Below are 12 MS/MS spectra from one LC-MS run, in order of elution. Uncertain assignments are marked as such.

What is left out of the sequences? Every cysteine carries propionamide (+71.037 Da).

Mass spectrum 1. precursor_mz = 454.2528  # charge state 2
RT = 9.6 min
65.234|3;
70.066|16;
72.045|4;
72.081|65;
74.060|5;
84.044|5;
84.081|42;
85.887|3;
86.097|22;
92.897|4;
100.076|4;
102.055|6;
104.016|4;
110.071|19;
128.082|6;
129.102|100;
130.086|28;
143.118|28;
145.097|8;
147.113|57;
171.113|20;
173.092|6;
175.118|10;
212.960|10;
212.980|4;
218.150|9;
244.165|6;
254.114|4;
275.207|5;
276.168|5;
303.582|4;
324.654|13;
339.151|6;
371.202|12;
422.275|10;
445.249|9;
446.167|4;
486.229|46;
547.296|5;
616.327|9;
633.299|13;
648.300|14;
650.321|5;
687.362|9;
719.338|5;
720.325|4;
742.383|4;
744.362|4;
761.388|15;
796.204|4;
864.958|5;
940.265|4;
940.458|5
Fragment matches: 72.081 immonium V | 84.081 immonium K-17 | 129.102 y1-18 | 130.086 y1-17 | 147.113 y1 | 275.207 y2 | 371.202 b3 | 422.275 y3 | 445.249 parent-18^2 | 486.229 b4 | 633.299 b5 | 744.362 b6-17 | 761.388 b6
Suggested sequence: RVDDFKK
Est. probability: 0.55
Lower-ranked matches: none

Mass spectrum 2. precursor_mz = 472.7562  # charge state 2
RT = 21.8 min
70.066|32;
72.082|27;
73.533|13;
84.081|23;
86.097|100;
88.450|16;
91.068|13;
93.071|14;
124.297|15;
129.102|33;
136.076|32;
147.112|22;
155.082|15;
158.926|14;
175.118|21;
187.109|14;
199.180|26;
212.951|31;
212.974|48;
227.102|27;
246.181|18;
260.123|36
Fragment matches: none
Suggested sequence: unknown

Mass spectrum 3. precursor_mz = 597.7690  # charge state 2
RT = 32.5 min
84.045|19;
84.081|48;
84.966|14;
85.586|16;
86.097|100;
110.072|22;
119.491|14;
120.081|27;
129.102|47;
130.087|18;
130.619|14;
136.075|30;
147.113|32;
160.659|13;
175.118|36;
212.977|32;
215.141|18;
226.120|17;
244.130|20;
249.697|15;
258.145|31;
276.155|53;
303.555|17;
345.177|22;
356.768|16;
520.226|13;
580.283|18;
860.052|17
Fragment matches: none
Suggested sequence: no confident match

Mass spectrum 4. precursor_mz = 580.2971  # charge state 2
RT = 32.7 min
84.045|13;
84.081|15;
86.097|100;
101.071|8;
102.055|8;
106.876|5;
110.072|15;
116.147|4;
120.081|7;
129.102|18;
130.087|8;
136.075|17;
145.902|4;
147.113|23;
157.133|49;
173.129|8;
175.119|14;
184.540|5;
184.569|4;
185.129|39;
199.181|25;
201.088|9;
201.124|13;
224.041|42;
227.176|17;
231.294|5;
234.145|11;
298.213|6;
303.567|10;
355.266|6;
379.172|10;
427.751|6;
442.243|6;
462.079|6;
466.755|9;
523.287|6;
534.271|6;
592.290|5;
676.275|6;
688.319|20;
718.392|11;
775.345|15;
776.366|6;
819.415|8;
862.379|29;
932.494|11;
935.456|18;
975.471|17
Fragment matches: 84.045 immonium E-18 | 84.081 immonium K-17 | 86.097 immonium L/I | 102.055 immonium E | 129.102 y1-18 | 130.087 y1-17 | 147.113 y1 | 157.133 a2 | 173.129 int LS-28 | 185.129 b2 | 199.181 int LL-28 | 201.124 int LS | 227.176 int LL | 298.213 b3 | 379.172 y7-18^2 | 688.319 y6 | 775.345 y7 | 862.379 y8 | 975.471 y9
Suggested sequence: ALLSSPEGEEK
Est. probability: 0.85
Lower-ranked matches: none
Elemental formula: C49H82N12O20; Calculated monoisotopic mass: 1158.5768 Da; Share of listed intensity explained: 62%; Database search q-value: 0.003

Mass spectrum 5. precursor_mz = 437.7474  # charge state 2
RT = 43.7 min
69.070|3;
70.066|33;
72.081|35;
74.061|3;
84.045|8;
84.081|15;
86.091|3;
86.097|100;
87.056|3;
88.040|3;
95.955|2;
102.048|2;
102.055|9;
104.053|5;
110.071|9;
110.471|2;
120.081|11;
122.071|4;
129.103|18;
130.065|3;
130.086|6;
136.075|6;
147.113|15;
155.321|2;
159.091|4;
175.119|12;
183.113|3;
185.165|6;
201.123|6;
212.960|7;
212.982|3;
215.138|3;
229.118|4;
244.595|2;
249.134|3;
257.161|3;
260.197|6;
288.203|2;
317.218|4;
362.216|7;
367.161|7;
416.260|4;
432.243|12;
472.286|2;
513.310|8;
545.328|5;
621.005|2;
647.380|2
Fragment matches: 84.045 immonium E-18 | 84.081 immonium K-17 | 86.097 immonium L/I | 88.040 immonium D | 102.055 a1 | 129.103 y1-18 | 130.086 y1-17 | 147.113 y1 | 260.197 y2 | 317.218 y3 | 432.243 y4 | 545.328 y5
Suggested sequence: ESLIDGIK
Est. probability: 0.85
Lower-ranked matches: none
Elemental formula: C38H67N9O14; Calculated monoisotopic mass: 873.4807 Da; Share of listed intensity explained: 48%

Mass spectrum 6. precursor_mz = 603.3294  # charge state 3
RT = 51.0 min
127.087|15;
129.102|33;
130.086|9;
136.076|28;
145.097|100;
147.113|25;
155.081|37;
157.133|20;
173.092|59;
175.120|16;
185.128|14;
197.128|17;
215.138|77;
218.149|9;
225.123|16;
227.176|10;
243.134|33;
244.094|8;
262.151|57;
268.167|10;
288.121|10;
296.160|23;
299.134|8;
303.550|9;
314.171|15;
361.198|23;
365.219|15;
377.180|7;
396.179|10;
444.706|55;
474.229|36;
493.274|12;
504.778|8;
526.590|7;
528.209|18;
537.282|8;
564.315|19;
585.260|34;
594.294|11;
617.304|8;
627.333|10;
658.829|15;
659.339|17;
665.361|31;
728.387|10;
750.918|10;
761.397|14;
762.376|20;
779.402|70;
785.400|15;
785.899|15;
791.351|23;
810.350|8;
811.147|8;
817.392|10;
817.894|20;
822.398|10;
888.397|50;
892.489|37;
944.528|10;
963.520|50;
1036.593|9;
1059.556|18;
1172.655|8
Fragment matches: none
Suggested sequence: no reliable match
Part of the spectrum fits: ELALNTAQFAK (2+), giving 147.113 y1 | 218.149 y2 | 243.134 b2 | 314.171 b3 | 365.219 y3 | 493.274 y4 | 564.315 y5 | 665.361 y6 | 779.402 y7 | 892.489 y8 | 963.520 y9

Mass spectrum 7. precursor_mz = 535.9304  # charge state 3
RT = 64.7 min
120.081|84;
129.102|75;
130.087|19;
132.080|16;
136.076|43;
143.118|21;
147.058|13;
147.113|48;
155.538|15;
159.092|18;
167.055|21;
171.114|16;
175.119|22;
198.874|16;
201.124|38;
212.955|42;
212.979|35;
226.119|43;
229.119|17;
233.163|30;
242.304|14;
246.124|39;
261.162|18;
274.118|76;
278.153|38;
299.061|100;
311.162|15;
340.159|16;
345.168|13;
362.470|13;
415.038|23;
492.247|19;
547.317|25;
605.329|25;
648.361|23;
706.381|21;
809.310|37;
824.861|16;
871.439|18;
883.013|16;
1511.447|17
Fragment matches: 129.102 y1-18 | 130.087 y1-17 | 147.113 y1 | 159.092 immonium W | 246.124 a2 | 274.118 b2 | 278.153 y2 | 340.159 int PQN | 492.247 y4 | 605.329 y5 | 706.381 y6
Suggested sequence: SWLPQNCTLVDMK
Est. probability: 0.98
Lower-ranked matches: none
Elemental formula: C70H112N18O21S2; Calculated monoisotopic mass: 1604.7691 Da; Share of listed intensity explained: 33%; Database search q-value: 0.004

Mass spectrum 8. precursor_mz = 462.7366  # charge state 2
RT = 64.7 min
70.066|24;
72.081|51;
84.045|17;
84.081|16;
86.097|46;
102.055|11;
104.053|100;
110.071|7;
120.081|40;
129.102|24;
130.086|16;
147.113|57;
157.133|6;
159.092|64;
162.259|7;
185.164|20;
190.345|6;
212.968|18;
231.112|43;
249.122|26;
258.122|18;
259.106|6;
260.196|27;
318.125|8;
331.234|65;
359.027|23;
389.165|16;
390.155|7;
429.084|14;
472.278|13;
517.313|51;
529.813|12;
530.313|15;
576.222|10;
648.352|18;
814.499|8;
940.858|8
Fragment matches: 84.045 immonium E-18 | 84.081 immonium K-17 | 86.097 immonium L/I | 102.055 a1 | 104.053 immonium M | 120.081 immonium F | 129.102 y1-18 | 130.086 y1-17 | 147.113 y1 | 159.092 immonium W | 249.122 a2 | 258.122 int WA | 259.106 b2-18 | 260.196 y2 | 318.125 int MW | 331.234 y3 | 389.165 int MWA | 517.313 y4 | 576.222 b4-18 | 648.352 y5
Suggested sequence: EFMWALK
Est. probability: 0.95
Lower-ranked matches: none
Elemental formula: C45H65N9O10S; Calculated monoisotopic mass: 923.4575 Da; Share of listed intensity explained: 69%; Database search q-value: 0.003

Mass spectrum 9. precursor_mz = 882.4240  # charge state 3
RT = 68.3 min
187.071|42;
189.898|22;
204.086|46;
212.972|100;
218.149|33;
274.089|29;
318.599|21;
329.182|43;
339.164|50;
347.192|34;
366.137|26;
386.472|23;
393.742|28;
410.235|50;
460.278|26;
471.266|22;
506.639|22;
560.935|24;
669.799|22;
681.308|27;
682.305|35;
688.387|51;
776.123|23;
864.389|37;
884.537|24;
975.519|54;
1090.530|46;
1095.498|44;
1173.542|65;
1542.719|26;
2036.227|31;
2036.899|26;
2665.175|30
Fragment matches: none
Suggested sequence: not identified

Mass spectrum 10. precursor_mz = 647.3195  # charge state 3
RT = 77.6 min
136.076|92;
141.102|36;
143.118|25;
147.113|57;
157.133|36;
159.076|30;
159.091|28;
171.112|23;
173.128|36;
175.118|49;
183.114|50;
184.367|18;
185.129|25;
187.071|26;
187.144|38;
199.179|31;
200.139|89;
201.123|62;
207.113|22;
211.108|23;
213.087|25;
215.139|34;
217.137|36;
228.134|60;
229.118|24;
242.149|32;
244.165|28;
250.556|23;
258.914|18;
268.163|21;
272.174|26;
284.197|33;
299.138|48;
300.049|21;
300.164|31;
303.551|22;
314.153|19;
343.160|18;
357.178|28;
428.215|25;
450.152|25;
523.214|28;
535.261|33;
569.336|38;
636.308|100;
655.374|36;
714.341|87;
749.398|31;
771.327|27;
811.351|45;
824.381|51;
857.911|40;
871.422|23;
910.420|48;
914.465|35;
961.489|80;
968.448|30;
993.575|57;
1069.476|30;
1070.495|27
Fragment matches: none
Suggested sequence: unassigned

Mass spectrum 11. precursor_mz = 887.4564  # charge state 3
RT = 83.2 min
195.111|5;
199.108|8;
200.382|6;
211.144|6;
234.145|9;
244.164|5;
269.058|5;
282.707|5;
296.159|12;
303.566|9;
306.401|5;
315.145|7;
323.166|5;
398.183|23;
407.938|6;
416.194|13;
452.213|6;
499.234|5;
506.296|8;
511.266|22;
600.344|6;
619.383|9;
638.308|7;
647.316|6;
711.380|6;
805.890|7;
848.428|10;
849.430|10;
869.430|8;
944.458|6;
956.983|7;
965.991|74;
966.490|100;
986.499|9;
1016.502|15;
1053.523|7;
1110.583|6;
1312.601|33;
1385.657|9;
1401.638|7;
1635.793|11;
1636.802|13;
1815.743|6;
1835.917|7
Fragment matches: none
Suggested sequence: no confident match

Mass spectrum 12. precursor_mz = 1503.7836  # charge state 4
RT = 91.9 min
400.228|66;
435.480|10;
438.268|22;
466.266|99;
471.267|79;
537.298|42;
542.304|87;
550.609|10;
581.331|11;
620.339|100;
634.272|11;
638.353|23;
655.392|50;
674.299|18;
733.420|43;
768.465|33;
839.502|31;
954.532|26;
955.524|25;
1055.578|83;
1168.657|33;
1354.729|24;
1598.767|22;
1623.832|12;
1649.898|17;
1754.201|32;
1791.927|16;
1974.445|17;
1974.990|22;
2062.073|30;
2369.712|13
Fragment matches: none
Suggested sequence: no reliable match

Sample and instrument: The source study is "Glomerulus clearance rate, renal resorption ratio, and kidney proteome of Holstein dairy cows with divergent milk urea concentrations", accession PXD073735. The sample originates from Bos taurus. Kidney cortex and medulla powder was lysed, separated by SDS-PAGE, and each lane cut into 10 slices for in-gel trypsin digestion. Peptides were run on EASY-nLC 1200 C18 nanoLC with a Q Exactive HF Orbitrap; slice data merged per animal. Sample conditions: strain: German Holstein; material: kidney cortex and medulla; medium: total mixed ration, 15% crude protein. The protease here was trypsin. Run on Q Exactive HF.